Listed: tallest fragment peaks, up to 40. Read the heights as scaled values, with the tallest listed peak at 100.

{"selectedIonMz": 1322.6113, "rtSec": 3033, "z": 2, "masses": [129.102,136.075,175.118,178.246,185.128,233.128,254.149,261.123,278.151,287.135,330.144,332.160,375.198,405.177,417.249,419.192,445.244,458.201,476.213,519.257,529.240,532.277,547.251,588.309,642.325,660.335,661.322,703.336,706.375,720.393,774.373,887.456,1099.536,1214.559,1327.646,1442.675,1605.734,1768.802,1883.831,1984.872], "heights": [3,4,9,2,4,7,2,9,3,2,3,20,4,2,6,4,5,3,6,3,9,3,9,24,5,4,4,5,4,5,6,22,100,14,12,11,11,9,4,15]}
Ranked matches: {"AGSPYAITDYYDIDPDIADNVAER": "very strong, 99%"}
Error: +3.9 ppm
Share of listed intensity explained: 92%
Precursor neutral mass: 2643.208 Da
Peak identities: 136.075 imm(Y); 175.118 y(1); 185.128 internal AI; 233.128 internal PY-CO; 261.123 internal PY; 287.135 y(2)-NH3; 332.160 internal PYA; 375.198 y(3); 405.177 internal GSPY; 419.192 internal SPYA; 445.244 internal PYAI; 458.201 b(5)-H2O; 476.213 b(5); 519.257 a(6); 529.240 b(6)-H2O; 547.251 b(6); 588.309 y(5); 642.325 b(7)-H2O; 660.335 b(7); 661.322 internal PYAITD; 703.336 y(6); 774.373 y(7); 887.456 y(8); 1099.536 y(10); 1214.559 y(11); 1327.646 y(12); 1442.675 y(13); 1605.734 y(14); 1768.802 y(15); 1883.831 y(16); 1984.872 y(17)

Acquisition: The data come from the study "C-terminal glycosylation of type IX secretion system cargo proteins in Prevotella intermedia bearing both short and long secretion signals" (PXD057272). The biological source of the sample is Prevotella intermedia ATCC 25611 = DSM 20706. Sample details: strain: ATCC 25611; medium: brain-heart infusion and tryptic soy broth with hemin, vitamin K and cysteine; time: 24 h growth. The protease used was trypsin. Spectra were acquired on Orbitrap Fusion Lumos.